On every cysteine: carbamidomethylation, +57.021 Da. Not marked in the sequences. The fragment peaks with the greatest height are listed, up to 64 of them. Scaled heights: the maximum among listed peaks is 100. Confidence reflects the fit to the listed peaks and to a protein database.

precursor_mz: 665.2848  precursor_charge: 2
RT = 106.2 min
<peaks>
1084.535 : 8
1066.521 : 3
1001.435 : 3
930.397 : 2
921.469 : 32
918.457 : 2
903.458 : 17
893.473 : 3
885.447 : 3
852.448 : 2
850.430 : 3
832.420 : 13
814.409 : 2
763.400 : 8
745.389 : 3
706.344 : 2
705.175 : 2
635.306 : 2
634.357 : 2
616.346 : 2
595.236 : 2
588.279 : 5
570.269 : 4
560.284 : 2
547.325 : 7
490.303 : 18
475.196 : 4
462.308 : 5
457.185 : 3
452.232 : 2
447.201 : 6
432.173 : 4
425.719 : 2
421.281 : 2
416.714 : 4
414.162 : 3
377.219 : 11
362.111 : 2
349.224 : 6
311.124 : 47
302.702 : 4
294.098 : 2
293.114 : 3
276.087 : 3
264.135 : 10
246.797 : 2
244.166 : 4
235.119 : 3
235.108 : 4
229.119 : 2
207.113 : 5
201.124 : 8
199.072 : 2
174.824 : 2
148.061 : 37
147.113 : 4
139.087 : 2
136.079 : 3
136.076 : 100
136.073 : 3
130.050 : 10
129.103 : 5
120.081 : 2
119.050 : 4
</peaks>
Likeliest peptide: S(+79.97)PPLIGSESAYE (confident)
Modifications: phosphorylation on S1
Calculated monoisotopic mass: 1328.5537 Da
Precursor mass error: +1.0 ppm
Matched intensity: 71%
Cleavages seen: 5 of 11
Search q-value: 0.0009
Protein's organism: Homo sapiens
Order not fixed by the main ion series: S1-P3, G6-A10
Explained peaks: [(148.061, "y1"), (311.124, "y2"), (362.111, "b3"), (475.196, "b4"), (588.279, "b5"), (130.050, "y1-H2O"), (293.114, "y2-H2O"), (264.135, "b3-H3PO4"), (377.219, "b4-H3PO4"), (457.185, "b4-H2O"), (490.303, "b5-H3PO4"), (570.269, "b5-H2O"), (547.325, "b6-H3PO4"), (634.357, "b7-H3PO4"), (763.400, "b8-H3PO4"), (850.430, "b9-H3PO4"), (930.397, "b9-H2O"), (921.469, "b10-H3PO4"), (1001.435, "b10-H2O"), (1084.535, "b11-H3PO4"), (447.201, "a4"), (560.284, "a5"), (207.113, "internal AY-CO"), (235.108, "internal AY"), (421.281, "internal PPLI"), (136.076, "immonium Y")]

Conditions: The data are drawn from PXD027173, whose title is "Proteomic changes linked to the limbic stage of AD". Sample species: Homo sapiens. Cryostat sections lysed in SDS/DTT, alkylated, ethanol precipitated; lysines chemically acetylated with NAS-d3 for global/acetylome, or Fe(III)-IMAC phosphopeptide enrichment; tryptic digestion; nanoLC C18 on Q Exactive HF-X, top20 or top15 DDA. Digestion protease: trypsin. Fragmentation | HCD.